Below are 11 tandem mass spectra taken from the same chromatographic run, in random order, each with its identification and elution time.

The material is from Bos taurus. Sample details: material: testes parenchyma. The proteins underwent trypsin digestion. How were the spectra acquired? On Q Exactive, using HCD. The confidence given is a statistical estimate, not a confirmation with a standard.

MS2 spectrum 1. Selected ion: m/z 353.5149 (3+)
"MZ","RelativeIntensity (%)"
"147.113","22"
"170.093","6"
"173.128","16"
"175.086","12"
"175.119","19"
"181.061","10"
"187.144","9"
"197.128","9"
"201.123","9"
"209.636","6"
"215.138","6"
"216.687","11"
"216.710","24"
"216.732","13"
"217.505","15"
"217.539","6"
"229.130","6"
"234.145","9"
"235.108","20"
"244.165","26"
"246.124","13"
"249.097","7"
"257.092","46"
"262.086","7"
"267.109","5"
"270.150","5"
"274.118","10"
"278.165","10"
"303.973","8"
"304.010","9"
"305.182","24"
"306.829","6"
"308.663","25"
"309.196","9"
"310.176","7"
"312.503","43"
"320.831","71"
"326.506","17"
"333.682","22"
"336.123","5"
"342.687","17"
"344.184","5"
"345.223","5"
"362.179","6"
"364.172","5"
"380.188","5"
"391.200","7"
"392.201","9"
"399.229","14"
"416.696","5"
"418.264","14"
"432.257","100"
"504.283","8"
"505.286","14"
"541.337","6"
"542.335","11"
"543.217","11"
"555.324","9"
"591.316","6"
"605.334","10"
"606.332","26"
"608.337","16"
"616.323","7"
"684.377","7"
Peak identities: y1 = 147.113 | y2 = 234.145 | y3 = 305.182 | y4 = 418.264 | y4++ = 209.636 | y5 = 555.324 | y5++ = 278.165 | y6++ = 342.687 | y7++ = 399.229 | b2 = 262.086 | y4-NH3++ = 201.123 | y6-H2O++ = 333.682
Matches:
#1 NM(+15.99)LEHLASK | confident
tR = 24.7 min

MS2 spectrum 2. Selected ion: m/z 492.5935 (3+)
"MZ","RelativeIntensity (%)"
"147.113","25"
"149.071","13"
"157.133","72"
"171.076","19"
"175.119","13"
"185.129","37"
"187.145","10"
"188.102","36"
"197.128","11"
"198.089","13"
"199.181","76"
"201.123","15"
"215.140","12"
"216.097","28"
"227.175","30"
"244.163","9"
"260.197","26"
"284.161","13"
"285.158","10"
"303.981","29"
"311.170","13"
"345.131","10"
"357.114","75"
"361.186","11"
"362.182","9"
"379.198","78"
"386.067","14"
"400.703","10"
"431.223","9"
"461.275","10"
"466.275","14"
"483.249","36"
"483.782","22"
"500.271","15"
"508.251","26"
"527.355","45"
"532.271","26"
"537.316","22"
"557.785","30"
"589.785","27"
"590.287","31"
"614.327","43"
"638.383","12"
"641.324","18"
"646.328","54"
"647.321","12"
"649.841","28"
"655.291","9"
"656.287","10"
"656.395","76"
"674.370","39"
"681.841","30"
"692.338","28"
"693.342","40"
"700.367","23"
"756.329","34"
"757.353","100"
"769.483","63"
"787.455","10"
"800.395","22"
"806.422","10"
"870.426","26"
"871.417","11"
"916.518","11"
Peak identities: y1 = 147.113 | y3 = 466.275 | y4 = 537.316 | y5 = 674.370 | y6 = 787.455 | y7 = 916.518 | y8++ = 532.271 | y9++ = 589.785 | y10++ = 646.328 | y10+++ = 431.223 | y11++ = 681.841 | b2 = 185.129 | y8-CH4SO++ = 500.271 | y9-CH4SO++ = 557.785 | y10-CH4SO++ = 614.327 | a2 = 157.133 | y9++ isotope = 590.287
Matches:
#1 LALDM(+15.99)EIHAYRK | confident
tR = 46.4 min

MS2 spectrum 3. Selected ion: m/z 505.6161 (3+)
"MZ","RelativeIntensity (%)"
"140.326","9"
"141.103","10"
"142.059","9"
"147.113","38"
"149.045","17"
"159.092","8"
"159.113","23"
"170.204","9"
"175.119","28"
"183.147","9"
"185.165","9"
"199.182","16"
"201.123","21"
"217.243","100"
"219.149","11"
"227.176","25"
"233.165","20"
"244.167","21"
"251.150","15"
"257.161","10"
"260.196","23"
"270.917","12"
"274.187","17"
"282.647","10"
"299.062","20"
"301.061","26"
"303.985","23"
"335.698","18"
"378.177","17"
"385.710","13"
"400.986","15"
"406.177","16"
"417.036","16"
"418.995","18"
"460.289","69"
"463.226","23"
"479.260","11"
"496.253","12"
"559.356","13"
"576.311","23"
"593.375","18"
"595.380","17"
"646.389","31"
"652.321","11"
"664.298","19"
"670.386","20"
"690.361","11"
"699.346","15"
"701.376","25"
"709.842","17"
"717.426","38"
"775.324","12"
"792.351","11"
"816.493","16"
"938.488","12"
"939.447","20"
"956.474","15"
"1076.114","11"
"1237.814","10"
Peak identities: y1 = 175.119 | y2 = 274.187 | y4 = 460.289 | y5 = 559.356 | y6 = 646.389 | y7 = 717.426 | y8 = 816.493 | y13++ = 701.376 | b6 = 699.346 | y2-NH3 = 257.161
Matches:
#1 LGIDHYVASVSVVR | confident
tR = 69.0 min

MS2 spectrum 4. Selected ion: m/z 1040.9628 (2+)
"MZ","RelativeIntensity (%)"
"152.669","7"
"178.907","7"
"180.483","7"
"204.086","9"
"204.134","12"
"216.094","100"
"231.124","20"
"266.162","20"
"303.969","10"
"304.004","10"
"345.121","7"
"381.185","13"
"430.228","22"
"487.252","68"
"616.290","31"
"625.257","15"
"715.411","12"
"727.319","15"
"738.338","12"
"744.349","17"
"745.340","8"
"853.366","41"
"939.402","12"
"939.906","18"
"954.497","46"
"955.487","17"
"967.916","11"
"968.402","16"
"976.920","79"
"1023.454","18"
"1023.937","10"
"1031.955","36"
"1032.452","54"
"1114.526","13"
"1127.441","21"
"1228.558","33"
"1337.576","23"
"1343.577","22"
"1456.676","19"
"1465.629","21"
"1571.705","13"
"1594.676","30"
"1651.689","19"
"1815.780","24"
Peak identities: y2 = 204.134 | y4 = 430.228 | y5 = 487.252 | y6 = 616.290 | y7 = 744.349 | y9 = 954.497 | y10 = 1114.526 | y11 = 1228.558 | y12 = 1343.577 | y13 = 1456.676 | y14 = 1571.705 | y16 = 1815.780 | y17++ = 976.920 | b2 = 266.162 | b3 = 381.185 | b5 = 625.257 | b6 = 738.338 | b7 = 853.366 | b9 = 1127.441 | b11 = 1337.576 | b12 = 1465.629 | b13 = 1594.676 | b14 = 1651.689 | b16++ = 939.402 | b17++ = 967.916 | y7-NH3 = 727.319 | y17-NH3++ = 968.402 | prec-H2O++ = 1031.955 | prec-NH3++ = 1032.452 | b16++ isotope = 939.906
Matches:
#1 KHDEDIDNC(+57.02)PLQEGPEGK | confident
tR = 31.9 min

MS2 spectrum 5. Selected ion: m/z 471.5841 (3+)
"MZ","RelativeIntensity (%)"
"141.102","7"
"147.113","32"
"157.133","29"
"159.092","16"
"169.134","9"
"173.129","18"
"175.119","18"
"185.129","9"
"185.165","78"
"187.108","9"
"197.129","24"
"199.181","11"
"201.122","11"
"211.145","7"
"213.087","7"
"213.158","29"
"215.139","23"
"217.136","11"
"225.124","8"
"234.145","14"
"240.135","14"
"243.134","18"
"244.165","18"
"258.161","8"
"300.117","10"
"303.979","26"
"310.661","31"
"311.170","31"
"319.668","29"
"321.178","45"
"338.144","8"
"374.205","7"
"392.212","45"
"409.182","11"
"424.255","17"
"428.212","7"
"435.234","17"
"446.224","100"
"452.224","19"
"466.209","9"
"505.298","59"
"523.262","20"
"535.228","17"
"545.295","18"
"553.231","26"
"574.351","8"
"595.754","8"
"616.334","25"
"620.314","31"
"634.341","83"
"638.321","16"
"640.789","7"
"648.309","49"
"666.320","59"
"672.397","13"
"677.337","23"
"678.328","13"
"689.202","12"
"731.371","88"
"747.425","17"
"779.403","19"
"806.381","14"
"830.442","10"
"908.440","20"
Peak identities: y1 = 147.113 | y2 = 234.145 | y3 = 321.178 | y4 = 392.212 | y5 = 505.298 | y6 = 634.341 | y7 = 747.425 | b3 = 338.144 | b4 = 409.182 | b5 = 466.209 | b6 = 553.231 | b7 = 666.320 | b8 = 779.403 | b9 = 908.440 | y4-H2O = 374.205 | y6-H2O = 616.334 | b6-H2O = 535.228 | b7-H2O = 648.309 | a7 = 638.321
Matches:
#1 AEHAGSLLELASSK | confident
Another precursor seems to contribute: ALPAAAIEGPAYNR (3+), giving y1 = 175.119 | b2 = 185.129 | b5 = 424.255 | y3 = 452.224 | y4 = 523.262 | y5 = 620.314 | y6 = 677.337 | y7 = 806.381
tR = 57.4 min

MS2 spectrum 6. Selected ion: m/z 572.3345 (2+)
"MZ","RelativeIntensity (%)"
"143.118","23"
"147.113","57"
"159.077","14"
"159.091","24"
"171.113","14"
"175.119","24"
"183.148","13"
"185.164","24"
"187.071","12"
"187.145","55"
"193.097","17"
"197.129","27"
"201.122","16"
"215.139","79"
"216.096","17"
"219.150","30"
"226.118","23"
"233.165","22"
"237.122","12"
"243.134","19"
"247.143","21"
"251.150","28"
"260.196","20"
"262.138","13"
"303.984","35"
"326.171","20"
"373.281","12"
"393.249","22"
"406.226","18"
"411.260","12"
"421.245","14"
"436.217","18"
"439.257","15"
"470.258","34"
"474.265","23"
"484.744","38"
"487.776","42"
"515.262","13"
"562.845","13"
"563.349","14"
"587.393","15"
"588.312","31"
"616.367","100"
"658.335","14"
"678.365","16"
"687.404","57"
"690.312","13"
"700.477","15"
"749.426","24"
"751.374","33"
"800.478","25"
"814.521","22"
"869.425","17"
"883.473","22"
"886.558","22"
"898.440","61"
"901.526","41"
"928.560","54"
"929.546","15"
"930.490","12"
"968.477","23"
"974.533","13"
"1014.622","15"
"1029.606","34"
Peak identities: y1 = 147.113 | y4 = 406.226 | y6 = 616.367 | y7 = 687.404 | y8 = 800.478 | y9 = 901.526 | y10 = 1014.622 | b2 = 243.134 | b3-H2O = 326.171 | b4-H2O = 439.257 | a2 = 215.139 | internal-PITGT = 470.258
Matches:
#1 ELTLAPITGTK | confident
tR = 65.0 min

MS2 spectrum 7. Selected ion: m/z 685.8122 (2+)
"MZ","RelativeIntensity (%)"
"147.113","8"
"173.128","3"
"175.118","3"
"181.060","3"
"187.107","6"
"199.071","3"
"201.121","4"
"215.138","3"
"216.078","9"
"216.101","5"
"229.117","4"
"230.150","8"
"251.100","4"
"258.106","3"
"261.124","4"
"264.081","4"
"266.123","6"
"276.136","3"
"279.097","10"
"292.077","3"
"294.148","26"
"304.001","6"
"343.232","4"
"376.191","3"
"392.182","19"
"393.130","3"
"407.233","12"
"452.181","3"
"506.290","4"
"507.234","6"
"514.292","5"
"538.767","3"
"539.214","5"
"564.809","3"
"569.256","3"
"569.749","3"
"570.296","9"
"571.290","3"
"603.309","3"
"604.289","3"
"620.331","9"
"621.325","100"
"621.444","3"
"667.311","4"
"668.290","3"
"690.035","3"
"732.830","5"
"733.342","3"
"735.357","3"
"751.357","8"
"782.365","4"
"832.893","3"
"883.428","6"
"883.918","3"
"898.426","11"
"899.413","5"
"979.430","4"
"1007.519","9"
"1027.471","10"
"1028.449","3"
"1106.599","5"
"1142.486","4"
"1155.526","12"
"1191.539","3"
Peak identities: y1 = 175.118 | y3 = 376.191 | y4 = 507.234 | y6 = 751.357 | y7 = 898.426 | y8 = 1027.471 | y9 = 1155.526 | b2 = 216.101 | y6-H2O = 733.342 | y9-H2O++ = 569.256 | y9-NH3++ = 569.749 | b2-NH3 = 199.071
Matches:
#1 SQQEFMLMNSR | confident
tR = 60.3 min

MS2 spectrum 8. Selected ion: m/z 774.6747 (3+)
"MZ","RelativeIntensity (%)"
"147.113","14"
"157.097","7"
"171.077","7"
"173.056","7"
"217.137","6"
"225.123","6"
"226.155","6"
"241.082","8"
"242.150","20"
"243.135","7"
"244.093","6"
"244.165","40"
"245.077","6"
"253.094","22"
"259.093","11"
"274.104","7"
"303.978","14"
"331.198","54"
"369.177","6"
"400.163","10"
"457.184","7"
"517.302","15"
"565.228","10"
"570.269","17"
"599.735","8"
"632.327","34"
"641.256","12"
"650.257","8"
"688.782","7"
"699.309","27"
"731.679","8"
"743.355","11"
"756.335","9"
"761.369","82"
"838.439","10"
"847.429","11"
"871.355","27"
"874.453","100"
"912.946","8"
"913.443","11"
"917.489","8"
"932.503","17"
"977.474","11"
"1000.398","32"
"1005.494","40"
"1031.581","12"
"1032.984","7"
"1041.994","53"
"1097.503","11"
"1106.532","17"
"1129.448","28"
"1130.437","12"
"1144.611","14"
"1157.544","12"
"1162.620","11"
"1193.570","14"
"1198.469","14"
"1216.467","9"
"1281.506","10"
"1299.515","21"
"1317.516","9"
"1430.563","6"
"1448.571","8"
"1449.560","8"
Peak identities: y1 = 147.113 | y2 = 244.165 | y3 = 331.198 | y5 = 517.302 | y6 = 632.327 | y7 = 761.369 | y8 = 874.453 | y9 = 1005.494 | y10 = 1106.532 | y11 = 1193.570 | b2 = 253.094 | b3 = 400.163 | b4 = 457.184 | b5 = 570.269 | b6 = 699.309 | b7 = 756.335 | b8 = 871.355 | b9 = 1000.398 | b10 = 1129.448 | b10++ = 565.228 | b11 = 1216.467 | b12 = 1317.516 | b13 = 1448.571 | y2-H2O = 226.155 | y3-H2O++ = 157.097 | y7-H2O = 743.355 | b11-H2O = 1198.469 | b11-H2O++ = 599.735 | b12-H2O = 1299.515 | b12-H2O++ = 650.257 | b13-H2O = 1430.563 | internal-GD = 173.056 | internal-LE-H2O = 225.123 | internal-EE-H2O = 241.082 | internal-LE = 243.135 | internal-DE = 245.077 | internal-EE = 259.093
Matches:
#1 DHFGLEGDEESTMLEDSVSPK | confident
Another precursor seems to contribute: DASLMVTNDGATILK (2+), giving b3 = 274.104 | y9 = 932.503 | y10 = 1031.581 | y11 = 1162.620
tR = 73.4 min

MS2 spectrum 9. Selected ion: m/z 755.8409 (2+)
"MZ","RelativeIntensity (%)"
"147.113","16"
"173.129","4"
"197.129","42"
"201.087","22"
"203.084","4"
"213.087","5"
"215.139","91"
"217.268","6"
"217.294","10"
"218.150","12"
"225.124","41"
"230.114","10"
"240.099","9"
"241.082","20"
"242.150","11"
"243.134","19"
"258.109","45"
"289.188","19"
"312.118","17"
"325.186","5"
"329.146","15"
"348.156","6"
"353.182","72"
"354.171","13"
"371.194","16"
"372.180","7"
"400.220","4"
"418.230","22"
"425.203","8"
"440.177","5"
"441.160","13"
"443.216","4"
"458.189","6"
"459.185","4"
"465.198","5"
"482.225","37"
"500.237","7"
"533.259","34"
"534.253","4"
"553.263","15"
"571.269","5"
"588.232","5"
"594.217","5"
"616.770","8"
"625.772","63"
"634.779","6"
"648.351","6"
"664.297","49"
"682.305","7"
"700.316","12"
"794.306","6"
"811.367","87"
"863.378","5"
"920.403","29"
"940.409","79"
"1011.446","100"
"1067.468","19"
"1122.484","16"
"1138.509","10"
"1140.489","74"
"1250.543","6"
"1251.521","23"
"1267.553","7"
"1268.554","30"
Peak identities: y1 = 147.113 | y2 = 218.150 | y3 = 289.188 | y4 = 418.230 | y5 = 533.259 | y6 = 664.297 | y7 = 811.367 | y8 = 940.409 | y9 = 1011.446 | y10 = 1140.489 | y11 = 1268.554 | y11++ = 634.779 | b2 = 243.134 | b3 = 371.194 | b4 = 500.237 | b5 = 571.269 | b6 = 700.316 | y4-H2O = 400.220 | y10-H2O = 1122.484 | y11-H2O = 1250.543 | y11-NH3 = 1251.521 | y11-H2O++ = 625.772 | b2-H2O = 225.124 | b3-H2O = 353.182 | b4-H2O = 482.225 | b5-H2O = 553.263 | b6-H2O = 682.305 | a2 = 215.139 | internal-EA = 201.087 | internal-QE-CO = 230.114 | internal-QE-H2O = 240.099 | internal-IQ = 242.150 | internal-QE = 258.109 | internal-QEA = 329.146 | internal-AEF = 348.156 | internal-QEAE = 458.189
Matches:
#1 EIQEAEFMDEAAK | confident
tR = 58.2 min

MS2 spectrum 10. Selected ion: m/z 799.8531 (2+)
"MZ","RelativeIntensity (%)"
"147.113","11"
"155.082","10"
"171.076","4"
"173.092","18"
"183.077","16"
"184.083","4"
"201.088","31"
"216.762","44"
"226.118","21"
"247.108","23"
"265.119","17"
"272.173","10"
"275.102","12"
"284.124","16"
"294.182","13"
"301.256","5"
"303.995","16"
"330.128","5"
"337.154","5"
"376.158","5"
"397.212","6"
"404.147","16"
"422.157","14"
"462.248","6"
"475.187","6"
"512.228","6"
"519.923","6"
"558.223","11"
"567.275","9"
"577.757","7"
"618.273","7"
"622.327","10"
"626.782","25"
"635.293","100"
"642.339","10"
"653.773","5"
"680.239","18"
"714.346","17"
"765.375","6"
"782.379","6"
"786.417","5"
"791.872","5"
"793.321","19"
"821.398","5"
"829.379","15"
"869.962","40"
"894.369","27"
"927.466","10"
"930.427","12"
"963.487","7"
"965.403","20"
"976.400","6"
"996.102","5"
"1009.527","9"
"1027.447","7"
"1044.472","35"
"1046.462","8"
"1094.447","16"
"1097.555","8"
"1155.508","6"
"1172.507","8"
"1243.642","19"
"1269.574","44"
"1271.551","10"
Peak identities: y1 = 147.113 | y2 = 294.182 | y5 = 567.275 | y6 = 714.346 | y7 = 829.379 | y8 = 930.427 | y9 = 1044.472 | y10 = 1172.507 | y11 = 1269.574 | y11++ = 635.293 | b2 = 201.088 | b3 = 330.128 | y9-NH3 = 1027.447 | y10-NH3 = 1155.508 | y10-H2O++ = 577.757 | y11-NH3++ = 626.782 | b2-H2O = 183.077 | a2 = 173.092 | internal-PQ = 226.118
Matches:
#1 EAEPQNTDFSGEFK | confident
tR = 49.3 min

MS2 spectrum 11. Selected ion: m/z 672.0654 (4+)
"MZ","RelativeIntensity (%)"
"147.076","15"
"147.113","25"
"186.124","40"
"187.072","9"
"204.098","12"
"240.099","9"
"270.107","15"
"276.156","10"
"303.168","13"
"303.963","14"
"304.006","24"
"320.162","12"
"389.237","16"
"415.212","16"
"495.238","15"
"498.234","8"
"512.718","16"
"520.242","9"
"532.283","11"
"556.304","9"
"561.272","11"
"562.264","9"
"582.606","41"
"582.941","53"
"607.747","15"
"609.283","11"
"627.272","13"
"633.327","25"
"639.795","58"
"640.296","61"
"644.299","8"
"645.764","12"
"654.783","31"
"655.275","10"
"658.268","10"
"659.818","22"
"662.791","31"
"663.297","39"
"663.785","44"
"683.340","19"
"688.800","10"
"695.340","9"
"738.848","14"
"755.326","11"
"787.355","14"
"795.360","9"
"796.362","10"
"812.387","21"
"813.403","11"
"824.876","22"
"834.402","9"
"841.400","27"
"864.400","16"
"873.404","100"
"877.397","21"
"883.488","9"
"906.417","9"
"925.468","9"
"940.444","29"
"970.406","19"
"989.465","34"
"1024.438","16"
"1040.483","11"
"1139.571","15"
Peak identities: y1 = 147.113 | y4 = 520.242 | y8 = 989.465 | y8++ = 495.238 | y11++ = 659.818 | y12++ = 695.340 | y13++ = 738.848 | y14++ = 796.362 | y15++ = 824.876 | y16++ = 873.404 | y16+++ = 582.606 | b2 = 186.124 | b7 = 683.340 | b8 = 812.387 | b9 = 940.444 | y8-CH4SO = 925.468 | y14-H2O++ = 787.355 | y16-CH4SO++ = 841.400 | y16-H2O++ = 864.400 | b8-NH3 = 795.360 | b13-H2O++ = 639.795 | internal-PGD = 270.107 | internal-PNTGQE = 627.272 | y16+++ isotope = 582.941 | b13-H2O++ isotope = 640.296
Matches:
#1 GKPNTGQEQPGDSATEVPSREPEM(+15.99)K | confident
Another precursor seems to contribute: YGVM(+15.99)DETTAQGR (2+), giving b3 = 320.162 | y5 = 532.283 | y6 = 633.327 | y8 = 877.397 | y9 = 1024.438
tR = 24.7 min